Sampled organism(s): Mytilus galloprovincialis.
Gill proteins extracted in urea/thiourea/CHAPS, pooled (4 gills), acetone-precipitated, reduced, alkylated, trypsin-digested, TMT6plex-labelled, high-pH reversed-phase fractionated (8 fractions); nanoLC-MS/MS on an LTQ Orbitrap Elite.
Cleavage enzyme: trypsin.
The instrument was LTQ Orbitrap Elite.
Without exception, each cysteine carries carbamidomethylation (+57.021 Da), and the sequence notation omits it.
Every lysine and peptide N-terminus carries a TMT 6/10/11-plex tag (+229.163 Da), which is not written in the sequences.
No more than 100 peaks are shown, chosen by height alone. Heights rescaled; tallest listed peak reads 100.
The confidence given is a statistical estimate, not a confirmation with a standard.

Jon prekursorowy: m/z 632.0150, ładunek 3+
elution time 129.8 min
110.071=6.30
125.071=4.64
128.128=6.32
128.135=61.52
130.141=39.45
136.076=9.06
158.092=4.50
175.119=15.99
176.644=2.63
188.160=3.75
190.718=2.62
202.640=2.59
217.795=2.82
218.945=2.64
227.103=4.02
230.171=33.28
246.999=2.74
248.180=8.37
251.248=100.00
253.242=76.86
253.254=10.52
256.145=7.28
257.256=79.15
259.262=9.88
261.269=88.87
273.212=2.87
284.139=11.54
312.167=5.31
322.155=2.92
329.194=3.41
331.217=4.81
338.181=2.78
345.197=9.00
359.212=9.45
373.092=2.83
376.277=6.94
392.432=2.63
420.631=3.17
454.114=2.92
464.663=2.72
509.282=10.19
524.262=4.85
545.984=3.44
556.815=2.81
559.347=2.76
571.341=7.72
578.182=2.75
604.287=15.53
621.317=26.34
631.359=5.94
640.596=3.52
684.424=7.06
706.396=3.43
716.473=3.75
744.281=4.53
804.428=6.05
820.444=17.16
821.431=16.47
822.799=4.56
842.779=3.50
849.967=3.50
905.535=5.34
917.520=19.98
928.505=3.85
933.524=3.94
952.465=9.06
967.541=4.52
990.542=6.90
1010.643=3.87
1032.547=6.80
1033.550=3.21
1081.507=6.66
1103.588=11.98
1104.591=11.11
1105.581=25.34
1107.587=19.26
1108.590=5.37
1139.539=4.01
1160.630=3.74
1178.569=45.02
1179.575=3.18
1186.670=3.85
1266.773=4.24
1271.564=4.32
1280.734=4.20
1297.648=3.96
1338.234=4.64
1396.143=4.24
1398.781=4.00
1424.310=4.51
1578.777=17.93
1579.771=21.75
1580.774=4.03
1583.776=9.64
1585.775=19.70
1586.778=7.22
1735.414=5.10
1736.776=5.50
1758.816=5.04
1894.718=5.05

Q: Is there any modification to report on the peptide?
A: No, nothing to report.

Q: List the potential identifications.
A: EKPEMSIPWYR
Posterior probability: 0.99
Alternative assignments: none in contention

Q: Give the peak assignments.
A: 128.128 is reporter ion; 128.135 is reporter ion; 130.141 is reporter ion; 136.076 is imm. Y; 158.092 is y1-NH3; 175.119 is y1; 230.171 is tag ion; 331.217 is a1; 338.181 is y2; 359.212 is b1; 524.262 is y3; 604.287 is y4-NH3; 621.317 is y4; 716.473 is b2; 821.431 is y6; 952.465 is y7; 1081.507 is y8; 1160.630 is b6; 1178.569 is y9; 1179.575 is y9+i

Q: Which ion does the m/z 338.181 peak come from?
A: m/z 338.181: y2, the last 2 residues (YR), charge 1+.

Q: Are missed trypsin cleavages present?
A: None.

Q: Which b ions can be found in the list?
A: b1, b2 and b6.

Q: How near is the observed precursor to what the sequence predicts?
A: Compared with the calculated m/z (632.0148), the error amounts to +0.4 ppm.